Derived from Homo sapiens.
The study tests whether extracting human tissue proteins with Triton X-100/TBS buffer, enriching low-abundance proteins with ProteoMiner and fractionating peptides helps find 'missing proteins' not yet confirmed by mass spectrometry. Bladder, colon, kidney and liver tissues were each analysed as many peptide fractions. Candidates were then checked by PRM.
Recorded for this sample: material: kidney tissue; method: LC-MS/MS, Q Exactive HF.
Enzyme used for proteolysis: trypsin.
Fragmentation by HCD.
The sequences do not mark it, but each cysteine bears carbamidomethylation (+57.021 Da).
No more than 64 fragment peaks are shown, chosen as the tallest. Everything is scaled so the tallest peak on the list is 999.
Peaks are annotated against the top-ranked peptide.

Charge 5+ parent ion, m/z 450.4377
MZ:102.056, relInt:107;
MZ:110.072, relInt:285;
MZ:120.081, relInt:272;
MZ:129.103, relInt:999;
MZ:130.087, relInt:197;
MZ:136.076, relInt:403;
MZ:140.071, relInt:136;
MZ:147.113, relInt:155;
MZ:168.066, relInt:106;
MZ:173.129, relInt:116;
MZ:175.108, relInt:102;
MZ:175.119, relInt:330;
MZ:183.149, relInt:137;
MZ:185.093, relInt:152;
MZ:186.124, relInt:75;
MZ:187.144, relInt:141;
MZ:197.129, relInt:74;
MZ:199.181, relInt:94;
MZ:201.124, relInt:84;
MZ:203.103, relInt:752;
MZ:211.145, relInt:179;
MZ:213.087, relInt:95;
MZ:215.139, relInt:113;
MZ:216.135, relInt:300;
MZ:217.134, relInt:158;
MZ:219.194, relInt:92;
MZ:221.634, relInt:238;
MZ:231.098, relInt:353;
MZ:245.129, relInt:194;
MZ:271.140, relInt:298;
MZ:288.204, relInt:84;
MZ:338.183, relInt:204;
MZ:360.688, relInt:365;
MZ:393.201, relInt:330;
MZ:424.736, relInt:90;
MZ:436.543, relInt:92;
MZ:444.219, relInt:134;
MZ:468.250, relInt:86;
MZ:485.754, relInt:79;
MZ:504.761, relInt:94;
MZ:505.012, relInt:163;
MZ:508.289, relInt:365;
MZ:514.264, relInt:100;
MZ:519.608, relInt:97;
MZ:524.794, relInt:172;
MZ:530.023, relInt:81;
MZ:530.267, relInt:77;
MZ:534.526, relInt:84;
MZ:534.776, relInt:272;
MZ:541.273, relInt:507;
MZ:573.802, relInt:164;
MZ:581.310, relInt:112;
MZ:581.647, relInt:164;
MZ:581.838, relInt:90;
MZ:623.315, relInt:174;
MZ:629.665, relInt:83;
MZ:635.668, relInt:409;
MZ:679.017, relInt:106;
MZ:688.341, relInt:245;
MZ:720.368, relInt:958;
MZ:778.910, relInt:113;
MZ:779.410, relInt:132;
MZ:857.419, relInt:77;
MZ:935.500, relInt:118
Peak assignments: 175.119 y1 +R, 338.183 y2 +Y, 508.289 y4 +GI, 623.315 y5 +N(+0.98), 720.368 y6 +P, 360.688 y6^2+, 424.736 y7^2+ +K, 935.500 y8 +S, 468.250 y8^2+, 524.794 y9^2+ +L, 778.910 y13^2+, 519.608 y13^3+, 581.310 y15^3+ +GK, 635.668 y16^3+ +Y, 215.139 b2 +IT, 197.129 b2-H2O, 187.144 a2, 102.056 imm E, 110.072 imm H, 136.076 imm Y, 581.647 y15^3+ isotope, 779.410 y13^2+ isotope
Candidates:
- ITEYGKHEELLSKPN(+0.98)GIYR | very strong, 99%
Mods: deamidation on N15
Precursor error: -0.6 ppm
Cleavages seen: 12 of 18
From protein: ATP-binding cassette sub-family B member 10, mitochondrial (ABCB10, Q9NRK6)